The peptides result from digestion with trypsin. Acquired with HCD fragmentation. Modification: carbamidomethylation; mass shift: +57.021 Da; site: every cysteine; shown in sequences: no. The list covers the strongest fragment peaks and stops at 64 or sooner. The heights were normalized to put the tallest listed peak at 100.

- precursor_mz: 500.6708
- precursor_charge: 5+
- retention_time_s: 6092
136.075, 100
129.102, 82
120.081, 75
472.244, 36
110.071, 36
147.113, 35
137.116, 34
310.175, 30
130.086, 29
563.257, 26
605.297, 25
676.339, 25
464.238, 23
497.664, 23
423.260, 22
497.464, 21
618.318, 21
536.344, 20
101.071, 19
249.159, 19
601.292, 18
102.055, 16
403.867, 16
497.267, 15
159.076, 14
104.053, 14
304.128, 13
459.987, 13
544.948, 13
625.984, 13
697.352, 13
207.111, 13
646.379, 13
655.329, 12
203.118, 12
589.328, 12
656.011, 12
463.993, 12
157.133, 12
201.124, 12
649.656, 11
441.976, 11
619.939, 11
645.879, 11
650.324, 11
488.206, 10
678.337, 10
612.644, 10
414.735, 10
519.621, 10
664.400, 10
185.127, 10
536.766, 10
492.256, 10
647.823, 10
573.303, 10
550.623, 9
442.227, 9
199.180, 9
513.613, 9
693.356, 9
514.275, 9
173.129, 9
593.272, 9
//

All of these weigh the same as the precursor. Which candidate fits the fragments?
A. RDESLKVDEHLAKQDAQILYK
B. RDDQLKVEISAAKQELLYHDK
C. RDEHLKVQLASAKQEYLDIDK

Option A. b and y ions with a match: 19 for A, 1 for B and 2 for C.

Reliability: 0.99
Ion assignments: 147.113 = y1 | 310.175 = y2 | 423.260 = y3 | 536.344 = y4 | 664.400 = y5 | 589.328 = y10²⁺ | 645.879 = y11²⁺ | 519.621 = y13³⁺ | 488.206 = b4 | 601.292 = b5 | 414.735 = b7²⁺ | 472.244 = b8²⁺ | 536.766 = b9²⁺ | 605.297 = b10²⁺ | 403.867 = b10³⁺ | 697.352 = b12²⁺ | 550.623 = b14³⁺ | 612.644 = b16³⁺ | 655.329 = b17³⁺ | 129.102 = y1-H2O | 130.086 = y1-NH3 | 497.267 = precursor-NH3⁵⁺ | 157.133 = int LA-CO | 173.129 = int SL-CO | 185.127 = int LA | 201.124 = int SL | 101.071 = imm(Q) | 102.055 = imm(E) | 110.071 = imm(H) | 136.075 = imm(Y) | 497.464 = precursor-NH3⁵⁺ isotope | 497.664 = precursor-NH3⁵⁺ 2nd isotope | 646.379 = y11²⁺ isotope